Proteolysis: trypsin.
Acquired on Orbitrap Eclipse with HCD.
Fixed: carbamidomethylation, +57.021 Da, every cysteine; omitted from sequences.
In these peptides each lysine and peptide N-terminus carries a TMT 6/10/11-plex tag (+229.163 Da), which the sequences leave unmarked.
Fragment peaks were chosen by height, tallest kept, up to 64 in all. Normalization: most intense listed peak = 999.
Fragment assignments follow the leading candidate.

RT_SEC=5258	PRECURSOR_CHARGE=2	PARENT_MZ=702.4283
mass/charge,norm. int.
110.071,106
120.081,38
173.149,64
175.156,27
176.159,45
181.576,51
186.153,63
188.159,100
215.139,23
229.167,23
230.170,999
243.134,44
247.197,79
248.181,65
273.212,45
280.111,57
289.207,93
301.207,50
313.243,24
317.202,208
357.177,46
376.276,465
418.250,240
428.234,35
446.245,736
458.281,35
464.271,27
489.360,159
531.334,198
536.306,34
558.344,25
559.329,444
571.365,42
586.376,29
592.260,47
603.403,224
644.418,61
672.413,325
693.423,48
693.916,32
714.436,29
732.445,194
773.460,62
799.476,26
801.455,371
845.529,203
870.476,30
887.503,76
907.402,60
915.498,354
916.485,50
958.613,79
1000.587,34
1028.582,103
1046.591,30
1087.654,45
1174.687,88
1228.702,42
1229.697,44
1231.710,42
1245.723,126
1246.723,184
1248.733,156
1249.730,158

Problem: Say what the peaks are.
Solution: 215.139 is internal EI-CO, 230.170 is intact tag, 243.134 is internal EI, 289.207 is a1, 317.202 is b1, 357.177 is internal LEN, 376.276 is y1, 418.250 is a2, 428.234 is b2-H2O, 446.245 is b2, 489.360 is y2, 531.334 is a3, 559.329 is b3, 586.376 is y3-NH3, 603.403 is y3, 644.418 is a4, 672.413 is b4, 693.423 is parent-H2O++, 693.916 is parent-NH3++, 714.436 is y4-H2O, 732.445 is y4, 773.460 is a5, 801.455 is b5, 845.529 is y5, 887.503 is a6, 915.498 is b6, 958.613 is y6, 1000.587 is a7, 1028.582 is b7, 1087.654 is y7

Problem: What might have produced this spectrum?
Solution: {"SEILENIK": "firm, 99%"}

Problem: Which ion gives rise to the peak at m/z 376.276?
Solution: Ion: y1. m/z: 376.276. Corresponds to the last residue (K), charge 1+.